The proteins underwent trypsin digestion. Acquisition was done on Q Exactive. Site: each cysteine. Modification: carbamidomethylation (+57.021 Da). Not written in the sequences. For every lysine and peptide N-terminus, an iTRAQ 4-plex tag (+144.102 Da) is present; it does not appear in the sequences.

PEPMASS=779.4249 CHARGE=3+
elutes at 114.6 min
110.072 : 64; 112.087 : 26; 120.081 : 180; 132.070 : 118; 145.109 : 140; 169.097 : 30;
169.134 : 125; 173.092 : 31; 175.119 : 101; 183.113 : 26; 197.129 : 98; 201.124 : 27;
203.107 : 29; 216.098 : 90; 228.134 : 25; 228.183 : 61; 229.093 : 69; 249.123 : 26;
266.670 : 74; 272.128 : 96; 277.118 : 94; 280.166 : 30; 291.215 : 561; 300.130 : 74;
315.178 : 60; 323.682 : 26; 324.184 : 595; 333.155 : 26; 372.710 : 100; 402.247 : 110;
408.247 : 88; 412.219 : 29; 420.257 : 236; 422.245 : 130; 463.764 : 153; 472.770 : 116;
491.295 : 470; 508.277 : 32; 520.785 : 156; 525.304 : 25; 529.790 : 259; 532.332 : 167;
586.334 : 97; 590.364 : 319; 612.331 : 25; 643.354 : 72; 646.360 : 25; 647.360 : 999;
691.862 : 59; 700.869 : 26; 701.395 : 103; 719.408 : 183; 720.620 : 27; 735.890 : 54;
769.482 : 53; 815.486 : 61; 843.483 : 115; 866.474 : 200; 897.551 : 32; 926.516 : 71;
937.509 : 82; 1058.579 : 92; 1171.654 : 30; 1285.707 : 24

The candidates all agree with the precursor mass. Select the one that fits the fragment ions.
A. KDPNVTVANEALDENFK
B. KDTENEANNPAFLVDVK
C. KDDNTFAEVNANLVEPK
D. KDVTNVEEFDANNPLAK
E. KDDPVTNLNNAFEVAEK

E fits best. Matched b and y ions per candidate: 3 for A, 3 for B, 5 for C, 3 for D and 22 for E.

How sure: confident, 99%
Ions assigned: [(120.08, "imm. F"), (145.11, "cleaved tag"), (169.13, "int PV-CO"), (183.11, "int VT-H2O"), (197.13, "int PV"), (201.12, "int VT"), (216.10, "int TN"), (228.13, "int NL"), (229.09, "int NN"), (249.12, "int FE-CO"), (266.67, "b2++"), (277.12, "int FE"), (291.22, "y1"), (300.13, "int NNA"), (315.18, "b3-H2O++"), (324.18, "b3++"), (333.16, "int NAF"), (372.71, "b4++"), (402.25, "y2-H2O"), (412.22, "int PVTN"), (420.26, "y2"), (422.25, "b5++"), (463.76, "b6-H2O++"), (472.77, "b6++"), (491.30, "y3"), (520.79, "b7-H2O++"), (525.30, "int PVTNL"), (529.79, "b7++"), (532.33, "b2"), (586.33, "b8++"), (590.36, "y4"), (643.35, "b9++"), (647.36, "b3"), (691.86, "b10-NH3++"), (701.40, "y5-H2O"), (719.41, "y5"), (735.89, "b11++"), (815.49, "a5"), (843.48, "b5"), (866.47, "y6"), (926.52, "b6-H2O"), (937.51, "y7"), (1058.58, "b7"), (1171.65, "b8"), (1285.71, "b9")]